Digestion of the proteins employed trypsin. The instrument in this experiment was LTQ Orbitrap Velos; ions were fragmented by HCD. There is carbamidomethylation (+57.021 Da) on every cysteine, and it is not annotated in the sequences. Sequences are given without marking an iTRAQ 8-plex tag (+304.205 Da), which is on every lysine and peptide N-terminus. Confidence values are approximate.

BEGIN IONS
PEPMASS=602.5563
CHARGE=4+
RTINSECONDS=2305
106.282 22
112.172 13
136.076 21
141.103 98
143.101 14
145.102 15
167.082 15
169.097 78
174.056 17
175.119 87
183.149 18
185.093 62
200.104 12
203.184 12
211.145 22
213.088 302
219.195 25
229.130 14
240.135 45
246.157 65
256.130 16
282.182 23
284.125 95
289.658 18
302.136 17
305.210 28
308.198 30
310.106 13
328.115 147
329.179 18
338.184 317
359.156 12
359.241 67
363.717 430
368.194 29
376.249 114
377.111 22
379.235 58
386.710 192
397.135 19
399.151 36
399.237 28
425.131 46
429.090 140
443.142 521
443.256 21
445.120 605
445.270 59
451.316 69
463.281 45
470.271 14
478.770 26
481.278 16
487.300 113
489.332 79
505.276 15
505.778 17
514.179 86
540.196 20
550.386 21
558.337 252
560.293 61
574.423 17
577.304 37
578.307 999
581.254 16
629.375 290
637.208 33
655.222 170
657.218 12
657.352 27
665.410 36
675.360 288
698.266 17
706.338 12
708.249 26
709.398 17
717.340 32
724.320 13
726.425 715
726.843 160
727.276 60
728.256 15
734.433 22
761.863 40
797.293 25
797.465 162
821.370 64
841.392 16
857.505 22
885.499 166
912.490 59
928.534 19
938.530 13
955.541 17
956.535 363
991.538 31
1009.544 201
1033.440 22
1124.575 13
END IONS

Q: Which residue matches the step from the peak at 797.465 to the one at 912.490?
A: The step is 115.025; aspartate (D) has residue mass 115.027 and matches it.

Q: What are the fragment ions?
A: 175.119 (y1 +R) | 246.157 (y2 +A) | 359.241 (y3 +L) | 487.300 (y4 +Q) | 558.337 (y5 +A) | 629.375 (y6 +A) | 726.425 (y7 +P) | 363.717 (y7++) | 797.465 (y8 +A) | 399.237 (y8++) | 912.490 (y9 +D) | 1009.544 (y10 +P) | 505.276 (y10++) | 1124.575 (y11 +D) | 761.863 (y15++) | 376.249 (b1 +A) | 463.281 (b2 +S) | 578.307 (b3 +D) | 675.360 (b4 +P) | 885.499 (b6 +PL) | 956.535 (b7 +A) | 229.130 (y2-NH3) | 470.271 (y4-NH3) | 709.398 (y7-NH3) | 991.538 (y10-H2O) | 717.340 (y14-H2O++) | 445.270 (b2-H2O) | 657.352 (b4-H2O) | 938.530 (b7-H2O) | 857.505 (a6) | 928.534 (a7) | 141.103 (AP-CO internal) | 169.097 (AP internal) | 183.149 (PL-CO internal) | 185.093 (DP-CO internal) | 200.104 (AQ internal) | 211.145 (PL internal) | 213.088 (DP internal) | 240.135 (APA internal) | 282.182 (PLA internal) | 284.125 (APD internal) | 308.198 (PPL internal) | 328.115 (PDD internal) | 368.194 (PAAQ internal) | 379.235 (PPLA internal) | 399.151 (APDD internal) | 443.142 (PDDD internal) | 481.278 (PAAQL internal) | 540.196 (PDDDP internal) | 655.222 (PDDDPD internal) | 305.210 (tag ion) | 505.778 (y10++ iso1)

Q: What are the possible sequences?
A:
- ASDPPLAPDDDPDAPAAQLAR (99%)